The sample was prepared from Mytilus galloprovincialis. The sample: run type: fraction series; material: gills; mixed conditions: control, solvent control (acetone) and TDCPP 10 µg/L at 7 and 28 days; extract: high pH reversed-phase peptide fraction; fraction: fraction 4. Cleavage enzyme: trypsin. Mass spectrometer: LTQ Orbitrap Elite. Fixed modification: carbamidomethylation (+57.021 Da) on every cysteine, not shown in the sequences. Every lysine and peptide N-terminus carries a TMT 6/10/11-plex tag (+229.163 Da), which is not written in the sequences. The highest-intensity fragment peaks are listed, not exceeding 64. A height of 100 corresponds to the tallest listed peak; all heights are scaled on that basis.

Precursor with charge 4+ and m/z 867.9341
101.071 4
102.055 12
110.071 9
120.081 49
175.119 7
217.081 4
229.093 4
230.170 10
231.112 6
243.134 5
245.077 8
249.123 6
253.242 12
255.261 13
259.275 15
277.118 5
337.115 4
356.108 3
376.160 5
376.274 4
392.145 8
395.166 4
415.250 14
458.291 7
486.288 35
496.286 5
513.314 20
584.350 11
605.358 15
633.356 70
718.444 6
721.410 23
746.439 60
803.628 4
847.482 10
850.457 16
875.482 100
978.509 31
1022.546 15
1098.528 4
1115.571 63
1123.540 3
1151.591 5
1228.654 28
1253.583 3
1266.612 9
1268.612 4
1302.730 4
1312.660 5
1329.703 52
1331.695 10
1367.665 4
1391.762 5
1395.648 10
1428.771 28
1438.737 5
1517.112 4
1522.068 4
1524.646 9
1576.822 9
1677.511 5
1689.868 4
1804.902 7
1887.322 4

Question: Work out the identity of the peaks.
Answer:
101.07 Imm-Q
102.06 Imm-E
110.07 Imm-H
120.08 Imm-F
175.12 y1
217.08 internal ED-CO
229.09 internal NN
230.17 cleaved tag
243.13 internal LE
245.08 internal ED
249.12 internal EF-CO
277.12 internal EF
376.16 internal NNF
392.15 internal FED
395.17 internal HQE
415.25 b2
458.29 a3
486.29 b3
496.29 y4-NH3
513.31 y4
584.35 y5
605.36 a4
633.36 b4
718.44 a5
721.41 y6
746.44 b5
847.48 a6
850.46 y7
875.48 b6
978.51 y8
1022.55 b7
1115.57 y9
1151.59 b8
1228.65 y10
1266.61 b9
1329.70 y11
1428.77 y12
1689.87 y14

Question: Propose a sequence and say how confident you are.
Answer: GQAFLEFEDEQAANNFVTLHQEHAPQIR (high, 99%)

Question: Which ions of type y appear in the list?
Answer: y1, y4, y5, y6, y7, y8, y9, y10, y11, y12 and y14.